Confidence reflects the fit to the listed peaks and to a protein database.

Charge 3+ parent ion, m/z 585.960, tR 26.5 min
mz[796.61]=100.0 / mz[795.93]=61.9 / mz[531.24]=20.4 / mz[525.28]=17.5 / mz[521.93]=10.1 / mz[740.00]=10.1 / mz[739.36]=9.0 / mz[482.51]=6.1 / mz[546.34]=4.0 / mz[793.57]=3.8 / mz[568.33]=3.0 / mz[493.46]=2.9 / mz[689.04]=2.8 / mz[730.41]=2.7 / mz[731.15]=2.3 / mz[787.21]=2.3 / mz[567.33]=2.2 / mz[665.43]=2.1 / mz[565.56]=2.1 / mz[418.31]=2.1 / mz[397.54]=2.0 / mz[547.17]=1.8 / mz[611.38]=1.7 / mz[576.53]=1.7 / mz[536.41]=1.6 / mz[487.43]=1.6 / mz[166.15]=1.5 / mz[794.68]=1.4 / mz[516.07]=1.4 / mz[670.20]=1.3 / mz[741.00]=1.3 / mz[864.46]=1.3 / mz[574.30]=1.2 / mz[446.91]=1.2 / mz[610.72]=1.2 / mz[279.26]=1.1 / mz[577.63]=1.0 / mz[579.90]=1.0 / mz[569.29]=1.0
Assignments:
y(5) 665.43
y(6) +Q 793.57
y(6)²⁺ 397.54
b(4) 418.31
b(9)²⁺ 482.51
b(10)²⁺ +Q 546.34
b(12)²⁺ +ER 689.04
b(13)²⁺ +T 739.36
b(13)³⁺ 493.46
b(14)²⁺ +I 795.93
b(14)³⁺ 531.24
b(13)-H2O²⁺ 730.41
b(14)-H2O²⁺ 787.21
b(14)-H2O³⁺ 525.28
y(6) M+1 794.68
Possible identities: {"KSAMPEGYVQERTIF": "near certain"}
PTMs: none | Elemental formula: C78H122N20O24S | Calculated mass: 1754.8662 Da | Explained intensity: 48% | Backbone bonds with an ion: 6 of 14 | Species: Aequorea victoria | Order not fixed by the main ion series: K1-M4, P5-V9, E11-R12

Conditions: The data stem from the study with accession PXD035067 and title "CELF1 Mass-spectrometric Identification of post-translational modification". Taxonomy: Homo sapiens. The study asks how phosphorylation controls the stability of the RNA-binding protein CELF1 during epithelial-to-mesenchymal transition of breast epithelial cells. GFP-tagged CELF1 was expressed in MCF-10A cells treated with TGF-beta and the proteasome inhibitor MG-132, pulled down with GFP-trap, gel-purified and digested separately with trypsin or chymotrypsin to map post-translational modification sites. Sample details: strain: MCF-10A; material: cells, GFP-CELF1 immunoprecipitate gel band; genotype: overexpression of GFP-tagged wild-type CELF1; extract: chymotrypsin digest. The digestion used chymotrypsin. Recorded with CID fragmentation (instrument: Orbitrap Fusion Lumos). Fragment tolerance: 0.5 m/z.